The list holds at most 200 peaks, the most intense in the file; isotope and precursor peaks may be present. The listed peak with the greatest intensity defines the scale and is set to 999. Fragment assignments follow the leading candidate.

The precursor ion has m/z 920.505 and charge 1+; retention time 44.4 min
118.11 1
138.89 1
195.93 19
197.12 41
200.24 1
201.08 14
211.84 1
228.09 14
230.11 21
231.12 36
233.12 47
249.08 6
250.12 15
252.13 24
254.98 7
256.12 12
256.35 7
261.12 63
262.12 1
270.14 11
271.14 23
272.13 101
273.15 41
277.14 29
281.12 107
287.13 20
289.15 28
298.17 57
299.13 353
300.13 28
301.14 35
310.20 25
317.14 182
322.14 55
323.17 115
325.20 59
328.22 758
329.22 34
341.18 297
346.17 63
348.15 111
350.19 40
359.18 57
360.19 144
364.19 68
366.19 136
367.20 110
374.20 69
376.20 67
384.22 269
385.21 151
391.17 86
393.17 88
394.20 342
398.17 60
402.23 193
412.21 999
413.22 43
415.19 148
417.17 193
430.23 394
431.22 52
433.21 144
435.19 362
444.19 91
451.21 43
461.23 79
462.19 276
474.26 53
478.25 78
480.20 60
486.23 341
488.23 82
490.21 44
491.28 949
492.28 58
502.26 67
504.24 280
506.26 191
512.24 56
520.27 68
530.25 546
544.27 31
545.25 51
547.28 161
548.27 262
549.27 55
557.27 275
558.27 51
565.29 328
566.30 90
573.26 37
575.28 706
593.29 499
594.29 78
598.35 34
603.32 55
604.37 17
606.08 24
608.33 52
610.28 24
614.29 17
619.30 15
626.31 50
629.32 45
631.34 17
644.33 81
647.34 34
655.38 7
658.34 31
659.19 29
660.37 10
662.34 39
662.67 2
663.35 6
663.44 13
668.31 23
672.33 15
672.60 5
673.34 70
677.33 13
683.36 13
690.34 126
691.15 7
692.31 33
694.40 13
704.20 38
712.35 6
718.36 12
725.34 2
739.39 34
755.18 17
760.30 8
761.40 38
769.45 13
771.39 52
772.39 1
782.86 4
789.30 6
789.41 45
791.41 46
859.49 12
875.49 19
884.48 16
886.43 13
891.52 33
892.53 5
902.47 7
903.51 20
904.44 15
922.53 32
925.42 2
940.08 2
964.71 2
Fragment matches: 328.22 -> y3 | 491.28 -> y4 | 604.37 -> y5 | 230.11 -> b3 | 317.14 -> b4 | 430.23 -> b5 | 593.29 -> b6 | 690.34 -> b7 | 789.41 -> b8 | 310.20 -> y3-H2O | 299.13 -> b4-H2O | 412.21 -> b5-H2O | 575.28 -> b6-H2O | 672.33 -> b7-H2O | 771.39 -> b8-H2O | 289.15 -> a4 | 402.23 -> a5 | 565.29 -> a6 | 662.34 -> a7 | 761.40 -> a8 | 346.17 -> int(SLY-H2O) | 360.19 -> int(YPV) | 364.19 -> int(SLY) | 374.20 -> int(LYP) | 461.23 -> int(SLYP) | 300.13 -> b4-H2O isotope | 329.22 -> y3 isotope | 413.22 -> b5-H2O isotope | 431.22 -> b5 isotope | 492.28 -> y4 isotope | 566.30 -> a6 isotope | 594.29 -> b6 isotope | 663.35 -> a7 isotope | 772.39 -> b8-H2O isotope
Call: SAASLYPVL - secure, 99%
Mods: none
Formula: C43H69N9O13
Theoretical neutral mass: 919.5015 Da
Matched intensity: 45%
Bond coverage: 6 of 8
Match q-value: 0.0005
From protein: GPI-anchor transamidase component PIGS (PIGS, Q96S52)
Position in protein: 314-322
Taxon: Homo sapiens
Stretches of unproven order: S1-A3

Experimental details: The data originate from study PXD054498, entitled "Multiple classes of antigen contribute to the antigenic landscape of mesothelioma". Taxonomy: Homo sapiens. Sample conditions: material: pleural effusion cells; clinical group: epithelioid malignant pleural mesothelioma; extract: HLA class I peptides (W6/32 immunoprecipitation). No digest: the peptides were measured without adding a protease. The mass spectrometer used for acquisition was Bruker Daltonics timsTOF series.